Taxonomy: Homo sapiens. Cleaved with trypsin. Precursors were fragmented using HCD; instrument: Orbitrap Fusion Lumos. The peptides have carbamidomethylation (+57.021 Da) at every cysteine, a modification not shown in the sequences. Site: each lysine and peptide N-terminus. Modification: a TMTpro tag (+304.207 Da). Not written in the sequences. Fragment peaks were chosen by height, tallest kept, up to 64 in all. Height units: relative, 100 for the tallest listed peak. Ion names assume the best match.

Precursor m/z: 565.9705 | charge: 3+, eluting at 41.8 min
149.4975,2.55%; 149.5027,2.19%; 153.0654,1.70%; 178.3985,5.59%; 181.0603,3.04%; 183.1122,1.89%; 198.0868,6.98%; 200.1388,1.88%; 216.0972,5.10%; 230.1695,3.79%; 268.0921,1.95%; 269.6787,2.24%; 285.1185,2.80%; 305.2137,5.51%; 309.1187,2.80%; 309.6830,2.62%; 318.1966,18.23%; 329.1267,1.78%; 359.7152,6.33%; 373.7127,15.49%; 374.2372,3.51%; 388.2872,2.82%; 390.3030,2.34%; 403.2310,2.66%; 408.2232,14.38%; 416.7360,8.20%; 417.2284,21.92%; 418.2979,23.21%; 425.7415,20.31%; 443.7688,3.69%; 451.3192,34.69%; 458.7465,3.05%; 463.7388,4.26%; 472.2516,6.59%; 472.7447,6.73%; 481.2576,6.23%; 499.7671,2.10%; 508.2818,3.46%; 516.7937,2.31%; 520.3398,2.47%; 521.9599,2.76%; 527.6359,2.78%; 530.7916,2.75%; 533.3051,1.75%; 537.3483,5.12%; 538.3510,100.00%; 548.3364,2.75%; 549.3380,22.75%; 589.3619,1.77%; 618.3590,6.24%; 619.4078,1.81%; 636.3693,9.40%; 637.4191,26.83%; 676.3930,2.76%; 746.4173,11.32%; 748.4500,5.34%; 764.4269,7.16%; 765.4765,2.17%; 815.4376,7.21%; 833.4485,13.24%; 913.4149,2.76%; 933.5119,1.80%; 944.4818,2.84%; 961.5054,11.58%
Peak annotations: y2 (538.35); y1 (451.32); y3 (637.42); b1 (418.30); b2 (549.34); b5-H3PO4 (833.45); b6-H3PO4 (961.51); b4-H2O (746.42); b3 (636.37); b4 (764.43); int SQ-H2O (198.09); b3-H2O (618.36); tag ion (305.21); y4-NH3 (748.45); int SQ (216.10); y4-H2O^2 (374.24); b5-H2O (913.41); y2-H2O (520.34); a1 (390.30); y2^2 (269.68); y4 (765.48); y3-H2O (619.41)
Ranking: {"IMSQS(ph)QVSK": 0.70, "IMS(ph)QSQVSK": 0.30}
The doubt is over which residue is modified.
From protein: Double-strand break repair protein MRE11 (MRE11, P49959); Protein's organism: Homo sapiens; Observed mass: 1694.890 Da